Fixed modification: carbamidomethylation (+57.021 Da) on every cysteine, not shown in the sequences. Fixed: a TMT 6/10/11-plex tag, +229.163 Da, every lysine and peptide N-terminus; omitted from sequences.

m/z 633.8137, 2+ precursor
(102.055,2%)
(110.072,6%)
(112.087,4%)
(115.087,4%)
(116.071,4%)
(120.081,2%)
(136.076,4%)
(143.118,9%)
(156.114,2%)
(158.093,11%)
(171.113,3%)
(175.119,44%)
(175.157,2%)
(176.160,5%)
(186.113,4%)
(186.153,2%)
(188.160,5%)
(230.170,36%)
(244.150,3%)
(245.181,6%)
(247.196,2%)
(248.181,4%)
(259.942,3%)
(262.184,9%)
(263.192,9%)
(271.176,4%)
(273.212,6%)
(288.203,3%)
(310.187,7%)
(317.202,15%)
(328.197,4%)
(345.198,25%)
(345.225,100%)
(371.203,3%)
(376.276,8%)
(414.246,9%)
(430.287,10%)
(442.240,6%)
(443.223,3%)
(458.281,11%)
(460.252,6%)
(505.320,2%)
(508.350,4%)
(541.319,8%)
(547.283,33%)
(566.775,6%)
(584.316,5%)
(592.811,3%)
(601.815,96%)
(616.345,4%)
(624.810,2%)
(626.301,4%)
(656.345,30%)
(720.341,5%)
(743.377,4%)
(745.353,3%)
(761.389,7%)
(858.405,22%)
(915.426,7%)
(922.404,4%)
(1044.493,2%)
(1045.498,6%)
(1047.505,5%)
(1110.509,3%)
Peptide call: DLM[Oxidation]DSN[Deamidated]GIR
Estimated confidence: near certain
Elemental formula: C48[13C]4H88N13[15N]O20S
Theoretical neutral mass: 1265.6125 Da
Error: +0.3 ppm
Cleavages seen: 7 of 8
Species: Mus musculus
Order taken from the database: M3-D4
Explained peaks: [(112.087, "imm(R-NH3)"), (143.118, "int. GI-CO"), (158.093, "y1-NH3"), (171.113, "int. GI"), (175.119, "y1"), (230.170, "cleaved tag"), (271.176, "y2-NH3"), (288.203, "y2"), (317.202, "a1"), (328.197, "y3-NH3"), (345.198, "b1"), (345.225, "y3"), (430.287, "a2"), (442.240, "y4-H2O"), (443.223, "y4-NH3"), (458.281, "b2"), (460.252, "y4"), (541.319, "b3-CH4SO"), (547.283, "y5"), (601.815, "p-CH4SO²⁺"), (624.810, "p-H2O²⁺"), (656.345, "b4-CH4SO"), (720.341, "b4"), (743.377, "b5-CH4SO"), (745.353, "y7-CH4SO"), (858.405, "b6-CH4SO"), (915.426, "b7-CH4SO"), (922.404, "b6")]

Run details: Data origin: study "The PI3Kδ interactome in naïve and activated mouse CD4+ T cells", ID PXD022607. Sample source (organism): Mus musculus. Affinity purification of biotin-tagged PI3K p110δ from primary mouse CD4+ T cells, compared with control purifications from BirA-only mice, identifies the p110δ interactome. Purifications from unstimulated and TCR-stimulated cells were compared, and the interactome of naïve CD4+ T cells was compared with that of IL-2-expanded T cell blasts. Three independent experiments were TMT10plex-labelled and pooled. Sample details: material: CD4+ T cell blasts; extract: streptavidin affinity purification; mixed: p110δ-AviTag vs control pull-down, unstimulated vs TCR-stimulated. Protein cleavage by trypsin. The instrument in this experiment was Q Exactive Plus; ions were fragmented by HCD.